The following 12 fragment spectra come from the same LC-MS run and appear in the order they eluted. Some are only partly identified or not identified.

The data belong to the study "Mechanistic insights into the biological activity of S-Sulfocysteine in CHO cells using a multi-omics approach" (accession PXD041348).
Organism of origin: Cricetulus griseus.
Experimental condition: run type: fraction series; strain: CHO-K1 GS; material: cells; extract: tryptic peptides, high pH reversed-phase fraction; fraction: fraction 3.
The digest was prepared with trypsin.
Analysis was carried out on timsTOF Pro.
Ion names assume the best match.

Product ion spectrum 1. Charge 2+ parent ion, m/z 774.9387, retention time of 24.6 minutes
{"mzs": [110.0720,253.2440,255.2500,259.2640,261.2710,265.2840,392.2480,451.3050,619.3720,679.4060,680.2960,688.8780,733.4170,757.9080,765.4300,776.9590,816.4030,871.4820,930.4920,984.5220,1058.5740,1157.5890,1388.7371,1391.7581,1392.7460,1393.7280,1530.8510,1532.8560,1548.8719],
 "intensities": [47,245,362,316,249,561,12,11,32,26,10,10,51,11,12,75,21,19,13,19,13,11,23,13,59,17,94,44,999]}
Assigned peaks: 679.41 y(3) | 930.49 y(5) | 1058.57 y(6) | 392.25 b(1) | 619.37 b(3) | 733.42 b(4) | 984.52 b(6) | 1548.87 precursor | 110.07 immonium H
Hits: {"[+304.2071]-SVQNHNNK[+304.2071]": "90%"}
Backbone bonds with an ion: 6 of 7

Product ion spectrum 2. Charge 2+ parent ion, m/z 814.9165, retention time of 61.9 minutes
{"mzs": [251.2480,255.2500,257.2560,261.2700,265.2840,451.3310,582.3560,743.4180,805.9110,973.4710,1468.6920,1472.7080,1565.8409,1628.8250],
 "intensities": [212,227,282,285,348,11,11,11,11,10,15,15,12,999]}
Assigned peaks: 582.36 y(2) | 973.47 y(6) | 805.91 precursor-H2O^2+ | 1628.83 precursor
Hits: {"[+304.2071]-STYSSC[+57.0215]GMK[+304.2071]": "90%"}
Backbone bonds with an ion: 2 of 8

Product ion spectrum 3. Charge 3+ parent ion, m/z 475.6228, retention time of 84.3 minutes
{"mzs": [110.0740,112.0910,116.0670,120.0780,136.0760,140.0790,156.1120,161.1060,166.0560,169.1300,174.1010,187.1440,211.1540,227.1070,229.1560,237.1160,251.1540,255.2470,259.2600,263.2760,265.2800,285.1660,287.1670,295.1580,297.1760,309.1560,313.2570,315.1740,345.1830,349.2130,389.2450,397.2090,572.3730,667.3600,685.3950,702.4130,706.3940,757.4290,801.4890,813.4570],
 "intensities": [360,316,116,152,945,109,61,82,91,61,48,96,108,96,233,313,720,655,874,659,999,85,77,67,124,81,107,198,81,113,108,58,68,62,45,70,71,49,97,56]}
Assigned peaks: 389.25 y(3) | 702.41 y(6) | 801.49 y(7) | 685.40 y(6)-NH3 | 136.08 immonium Y
Hits: {"[+304.2071]-YRVEALTLR": "65%", "anything else": "35%"}

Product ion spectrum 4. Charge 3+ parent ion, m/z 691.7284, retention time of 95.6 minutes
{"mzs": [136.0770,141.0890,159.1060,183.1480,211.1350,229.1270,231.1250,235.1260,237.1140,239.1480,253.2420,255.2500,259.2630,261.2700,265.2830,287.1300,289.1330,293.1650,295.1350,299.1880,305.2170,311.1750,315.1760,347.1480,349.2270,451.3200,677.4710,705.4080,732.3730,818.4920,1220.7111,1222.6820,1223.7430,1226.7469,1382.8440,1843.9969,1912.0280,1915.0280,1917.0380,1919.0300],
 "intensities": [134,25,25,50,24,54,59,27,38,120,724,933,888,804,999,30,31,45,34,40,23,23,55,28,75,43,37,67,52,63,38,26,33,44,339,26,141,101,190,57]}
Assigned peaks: 732.37 y(6) | 289.13 y(2)-NH3 | 136.08 immonium Y | 305.22 cleaved tag
Hits: {"[+304.2071]-YGVVEGK[+304.2071]PLSEMR": "60%", "anything else": "40%"}

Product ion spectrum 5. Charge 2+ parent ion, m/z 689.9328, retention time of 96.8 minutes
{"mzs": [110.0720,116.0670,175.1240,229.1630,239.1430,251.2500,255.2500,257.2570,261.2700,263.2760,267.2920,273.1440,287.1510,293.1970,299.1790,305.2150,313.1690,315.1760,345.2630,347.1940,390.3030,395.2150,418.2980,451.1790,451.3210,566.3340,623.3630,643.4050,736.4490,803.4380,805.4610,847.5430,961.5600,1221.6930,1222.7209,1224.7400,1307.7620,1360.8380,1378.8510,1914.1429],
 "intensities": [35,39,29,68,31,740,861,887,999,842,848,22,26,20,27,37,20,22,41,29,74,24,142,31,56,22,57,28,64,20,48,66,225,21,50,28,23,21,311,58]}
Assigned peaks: 451.32 y(1) | 623.36 y(3) | 736.45 y(4) | 961.56 y(6) | 418.30 b(1) | 643.41 b(3) | 390.30 a(1) | 1378.85 precursor | 305.22 cleaved tag
Hits: {"[+304.2071]-IPQIGDK[+304.2071]": "90%"}
Backbone bonds with an ion: 4 of 6

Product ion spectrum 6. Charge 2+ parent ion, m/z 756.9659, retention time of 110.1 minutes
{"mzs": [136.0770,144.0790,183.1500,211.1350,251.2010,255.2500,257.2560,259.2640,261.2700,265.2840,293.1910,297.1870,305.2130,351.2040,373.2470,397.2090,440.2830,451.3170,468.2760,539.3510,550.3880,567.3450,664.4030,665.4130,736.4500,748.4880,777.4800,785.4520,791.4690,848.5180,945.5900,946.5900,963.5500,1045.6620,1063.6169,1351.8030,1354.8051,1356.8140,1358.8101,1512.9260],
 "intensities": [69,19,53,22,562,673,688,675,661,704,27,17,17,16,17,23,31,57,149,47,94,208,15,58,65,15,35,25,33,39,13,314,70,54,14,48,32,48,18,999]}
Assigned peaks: 451.32 y(1) | 550.39 y(2) | 665.41 y(3) | 736.45 y(4) | 946.59 y(6) | 1045.66 y(7) | 468.28 b(1) | 567.35 b(2) | 664.40 b(3) | 777.48 b(4) | 848.52 b(5) | 963.55 b(6) | 440.28 a(1) | 539.35 a(2) | 1512.93 precursor | 136.08 immonium Y | 305.21 cleaved tag
Hits: {"[+304.2071]-YVPLADVK[+304.2071]": "99%"}
Backbone bonds with an ion: 7 of 7

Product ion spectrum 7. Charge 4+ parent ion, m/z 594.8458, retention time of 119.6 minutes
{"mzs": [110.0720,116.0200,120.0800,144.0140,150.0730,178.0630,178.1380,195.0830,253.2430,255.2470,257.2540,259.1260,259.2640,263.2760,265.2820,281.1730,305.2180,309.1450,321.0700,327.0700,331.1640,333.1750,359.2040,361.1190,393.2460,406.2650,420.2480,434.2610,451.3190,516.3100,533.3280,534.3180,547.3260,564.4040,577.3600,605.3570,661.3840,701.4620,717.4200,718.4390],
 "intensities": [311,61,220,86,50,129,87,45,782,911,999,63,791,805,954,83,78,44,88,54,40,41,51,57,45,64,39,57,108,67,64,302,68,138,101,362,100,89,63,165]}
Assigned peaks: 451.32 y(1) | 564.40 y(2) | 701.46 y(3) | 406.27 b(1) | 534.32 b(2) | 605.36 b(3) | 718.44 b(4) | 393.25 y(4)-NH3^2+ | 516.31 b(2)-H2O | 577.36 a(3) | 110.07 immonium H
Hits: {"[+304.2071]-TQAIVC[+57.0215]QQLDLTHLK[+304.2071]": "99%"}
Backbone bonds with an ion: 7 of 14

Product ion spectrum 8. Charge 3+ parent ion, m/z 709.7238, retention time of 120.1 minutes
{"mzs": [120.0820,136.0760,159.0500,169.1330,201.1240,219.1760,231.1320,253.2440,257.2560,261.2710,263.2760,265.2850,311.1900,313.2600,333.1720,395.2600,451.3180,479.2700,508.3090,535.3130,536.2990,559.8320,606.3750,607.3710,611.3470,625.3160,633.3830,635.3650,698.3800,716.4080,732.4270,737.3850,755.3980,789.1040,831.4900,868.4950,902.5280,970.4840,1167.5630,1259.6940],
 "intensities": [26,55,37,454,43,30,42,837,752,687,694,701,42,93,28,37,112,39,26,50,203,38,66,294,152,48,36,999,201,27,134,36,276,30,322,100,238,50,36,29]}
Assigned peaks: 451.32 y(1) | 611.35 y(2) | 698.38 y(3) | 755.40 y(4) | 868.50 y(5) | 479.27 b(2) | 536.30 b(3) | 635.37 b(4) | 732.43 b(5) | 831.49 b(6) | 902.53 b(7) | 1259.69 b(10) | 737.39 y(4)-H2O | 508.31 a(3) | 607.37 a(4) | 625.32 internal PVALED
Hits: {"[+304.2071]-SSGVPVALEDLGSC[+57.0215]K[+304.2071]": "99%"}
Backbone bonds with an ion: 11 of 14

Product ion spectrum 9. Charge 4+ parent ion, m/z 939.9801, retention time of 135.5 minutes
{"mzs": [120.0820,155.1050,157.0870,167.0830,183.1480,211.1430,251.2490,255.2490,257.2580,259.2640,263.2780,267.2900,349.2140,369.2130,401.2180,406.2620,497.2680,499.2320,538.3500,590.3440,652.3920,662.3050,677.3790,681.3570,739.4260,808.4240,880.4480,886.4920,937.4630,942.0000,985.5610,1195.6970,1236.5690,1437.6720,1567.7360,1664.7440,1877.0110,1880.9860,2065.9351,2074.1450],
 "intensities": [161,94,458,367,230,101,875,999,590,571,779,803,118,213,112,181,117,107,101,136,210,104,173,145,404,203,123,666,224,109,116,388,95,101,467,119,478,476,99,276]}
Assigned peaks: 538.35 y(2) | 652.39 y(3) | 739.43 y(4) | 886.49 y(5) | 985.56 y(6) | 1195.70 y(8) | 406.26 b(1) | 590.34 b(3) | 677.38 b(4) | 808.42 b(5) | 937.46 b(6) | 1567.74 b(12) | 2065.94 b(17) | 1664.74 b(13)-H2O | 369.21 internal APSL | 497.27 internal PSLAQ | 120.08 immonium F
Hits: {"[+304.2071]-TPSSMENDSSNLDPSQAPSLAQPLVFSNSK[+304.2071]": "90%"}
Backbone bonds with an ion: 13 of 29

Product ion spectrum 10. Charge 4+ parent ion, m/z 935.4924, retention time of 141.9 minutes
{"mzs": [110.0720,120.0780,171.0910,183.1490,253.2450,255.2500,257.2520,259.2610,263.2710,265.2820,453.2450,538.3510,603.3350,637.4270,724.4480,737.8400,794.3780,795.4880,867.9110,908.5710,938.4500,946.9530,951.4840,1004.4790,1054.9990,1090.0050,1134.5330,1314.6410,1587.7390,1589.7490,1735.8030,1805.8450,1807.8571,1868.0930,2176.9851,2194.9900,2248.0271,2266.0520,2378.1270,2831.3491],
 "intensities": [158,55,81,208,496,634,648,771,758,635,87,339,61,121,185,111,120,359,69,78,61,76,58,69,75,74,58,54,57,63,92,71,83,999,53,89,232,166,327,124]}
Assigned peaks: 538.35 y(2) | 637.43 y(3) | 724.45 y(4) | 795.49 y(5) | 908.57 y(6) | 951.48 b(6) | 1314.64 b(9) | 737.84 b(10)^2+ | 1587.74 b(11) | 794.38 b(11)^2+ | 867.91 b(12)^2+ | 1805.85 b(13) | 946.95 b(14)^2+ | 2194.99 b(17) | 2266.05 b(18) | 2831.35 b(23) | 2176.99 b(17)-H2O | 2248.03 b(18)-H2O | 453.25 internal PINQ | 110.07 immonium H | 120.08 immonium F
Hits: {"[+304.2071]-EVEGMTPEHC[+57.0215]IFASNTSALPINQIASVSK[+304.2071]": "99%"}
Backbone bonds with an ion: 14 of 28

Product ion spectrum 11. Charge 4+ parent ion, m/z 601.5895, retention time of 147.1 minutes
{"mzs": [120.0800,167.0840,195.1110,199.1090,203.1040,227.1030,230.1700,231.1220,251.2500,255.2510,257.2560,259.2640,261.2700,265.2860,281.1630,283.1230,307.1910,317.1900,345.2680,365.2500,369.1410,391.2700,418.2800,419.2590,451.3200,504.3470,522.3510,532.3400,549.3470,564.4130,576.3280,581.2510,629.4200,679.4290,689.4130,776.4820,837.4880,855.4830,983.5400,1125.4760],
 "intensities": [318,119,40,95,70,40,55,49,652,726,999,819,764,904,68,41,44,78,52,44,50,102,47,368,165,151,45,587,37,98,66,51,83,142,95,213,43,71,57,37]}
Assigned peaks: 451.32 y(1) | 679.43 y(3) | 776.48 y(4) | 419.26 b(1) | 532.34 b(2) | 855.48 b(5) | 837.49 b(5)-H2O | 504.35 a(2) | 581.25 internal PPEEQ
Hits: {"[+304.2071]-NLPPEEQMISALPDIK[+304.2071]": "90%"}
Backbone bonds with an ion: 6 of 15

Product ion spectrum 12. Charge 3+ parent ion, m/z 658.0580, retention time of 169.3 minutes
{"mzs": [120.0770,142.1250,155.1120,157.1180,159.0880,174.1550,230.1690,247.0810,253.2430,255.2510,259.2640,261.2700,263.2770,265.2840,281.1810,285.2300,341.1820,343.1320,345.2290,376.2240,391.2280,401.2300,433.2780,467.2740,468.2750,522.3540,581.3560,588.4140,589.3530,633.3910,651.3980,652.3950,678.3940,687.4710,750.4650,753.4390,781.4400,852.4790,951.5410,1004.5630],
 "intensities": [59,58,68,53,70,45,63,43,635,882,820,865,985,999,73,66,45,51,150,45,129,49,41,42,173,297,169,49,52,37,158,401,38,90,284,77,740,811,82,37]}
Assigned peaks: 522.35 y(2) | 651.40 y(3) | 750.47 y(4) | 468.28 b(1) | 581.36 b(2) | 652.40 b(3) | 781.44 b(4) | 852.48 b(5) | 951.54 b(6) | 633.39 y(3)-H2O | 467.27 y(6)-NH3^2+ | 1004.56 b(7)-H2O | 753.44 a(4)
Hits: {"[+304.2071]-YIAEAVASIVEAK[+304.2071]": "99%"}
Backbone bonds with an ion: 9 of 12